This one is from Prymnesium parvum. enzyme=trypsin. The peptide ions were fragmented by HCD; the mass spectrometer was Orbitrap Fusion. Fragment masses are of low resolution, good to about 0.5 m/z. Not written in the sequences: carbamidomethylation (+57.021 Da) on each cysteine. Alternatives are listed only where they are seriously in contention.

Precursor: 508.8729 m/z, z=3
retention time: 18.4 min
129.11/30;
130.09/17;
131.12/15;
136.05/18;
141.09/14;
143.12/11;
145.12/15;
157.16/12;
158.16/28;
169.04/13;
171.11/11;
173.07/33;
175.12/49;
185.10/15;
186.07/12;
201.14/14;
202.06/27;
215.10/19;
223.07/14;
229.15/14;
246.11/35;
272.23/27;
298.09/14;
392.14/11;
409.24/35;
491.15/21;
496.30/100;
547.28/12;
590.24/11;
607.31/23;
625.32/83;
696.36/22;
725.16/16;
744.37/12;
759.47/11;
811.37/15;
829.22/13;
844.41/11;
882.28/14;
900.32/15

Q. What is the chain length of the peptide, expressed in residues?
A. The peptide is 14 residues long.

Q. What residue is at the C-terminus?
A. The residue is arginine (R).

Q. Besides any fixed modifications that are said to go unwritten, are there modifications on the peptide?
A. Negative.

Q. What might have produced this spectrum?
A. NACHGSDSAESYAR (confidence 99%)

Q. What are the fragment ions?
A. {"y4": 496.30, "y5": 625.32, "y1": 175.12, "y2": 246.11, "y3": 409.24, "a2 or y1-17": 158.16, "y5-18": 607.31, "y6": 696.36, "imm. Y": 136.05, "b9": 900.32, "y2-17": 229.15, "b8": 829.22, "b2-17": 169.04, "y1-18": 157.16, "y11^2+": 590.24, "y7^2+ or y3-17": 392.14}

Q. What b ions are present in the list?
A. b8 and b9.